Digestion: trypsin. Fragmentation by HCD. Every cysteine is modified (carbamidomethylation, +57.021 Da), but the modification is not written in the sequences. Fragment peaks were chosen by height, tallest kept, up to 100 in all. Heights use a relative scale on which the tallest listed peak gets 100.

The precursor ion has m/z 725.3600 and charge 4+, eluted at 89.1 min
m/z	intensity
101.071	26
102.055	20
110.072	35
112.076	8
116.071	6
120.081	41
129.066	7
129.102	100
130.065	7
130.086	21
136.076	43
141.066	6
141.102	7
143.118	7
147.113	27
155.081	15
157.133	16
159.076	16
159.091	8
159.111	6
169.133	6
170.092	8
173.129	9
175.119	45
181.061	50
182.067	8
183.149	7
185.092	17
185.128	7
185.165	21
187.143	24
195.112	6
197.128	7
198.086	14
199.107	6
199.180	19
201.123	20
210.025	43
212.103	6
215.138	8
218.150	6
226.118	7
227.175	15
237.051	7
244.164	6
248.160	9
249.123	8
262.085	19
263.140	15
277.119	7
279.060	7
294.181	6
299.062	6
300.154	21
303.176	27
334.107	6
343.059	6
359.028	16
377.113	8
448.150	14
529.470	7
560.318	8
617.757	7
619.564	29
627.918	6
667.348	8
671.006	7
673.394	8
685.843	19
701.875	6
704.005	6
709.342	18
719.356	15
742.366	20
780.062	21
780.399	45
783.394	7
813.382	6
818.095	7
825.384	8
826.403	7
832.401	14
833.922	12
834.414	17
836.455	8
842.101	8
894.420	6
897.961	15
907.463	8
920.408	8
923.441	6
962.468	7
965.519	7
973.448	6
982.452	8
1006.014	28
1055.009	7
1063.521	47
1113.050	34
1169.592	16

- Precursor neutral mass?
  Take the m/z, subtract 1.00728, multiply what remains by 4, and you get 2897.411 Da.

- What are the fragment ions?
  175.119: y1
303.176: y2
560.318: y4
673.394: y5
836.455: y6
783.394: y12^2
833.922: y13^2
897.961: y14^2
1006.014: y16^2
671.006: y16^3
1063.521: y17^2
709.342: y17^3
1113.050: y18^2
742.366: y18^3
1169.592: y19^2
780.062: y19^3
262.085: b2
377.113: b3
448.150: b4
1055.009: y17-NH3^2
198.086: b2-CH4SO
300.154: internal-DAI
334.107: internal-M[Oxidation]DA
101.071: immonium Q
102.055: immonium E
136.076: immonium Y
780.399: y19^3 13C

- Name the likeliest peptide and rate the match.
  NM[Oxidation]DAIIVDSEKTGRDCIQYIKEQR (near certain, 99%)